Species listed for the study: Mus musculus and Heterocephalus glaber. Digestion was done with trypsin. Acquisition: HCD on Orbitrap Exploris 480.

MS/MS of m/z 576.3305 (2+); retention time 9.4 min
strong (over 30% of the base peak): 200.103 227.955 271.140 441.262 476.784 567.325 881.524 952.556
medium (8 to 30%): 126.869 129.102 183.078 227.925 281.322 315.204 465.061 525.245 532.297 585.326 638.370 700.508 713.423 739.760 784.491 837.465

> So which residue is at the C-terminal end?
K, that is, lysine.

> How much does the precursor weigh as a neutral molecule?
1150.646 Da, from (m/z − 1.00728) × 2.

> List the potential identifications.
AQAPAKAQAPAK - confident

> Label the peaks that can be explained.
y1-H2O (129.102), b2-NH3 (183.078), b2 (200.103), b3 (271.140), y3 (315.204), y9^2 (441.262), y10^2 (476.784), y11-NH3^2 (532.297), b6 (567.325), y6 (585.326), b7 (638.370), y7 (713.423), b9 (837.465), y9 (881.524), y10 (952.556)

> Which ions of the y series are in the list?
y3, y6, y7, y9 and y10.

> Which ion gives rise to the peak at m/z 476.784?
Identity of m/z 476.784: y10^2 - the last 10 residues (APAKAQAPAK), charge 2+.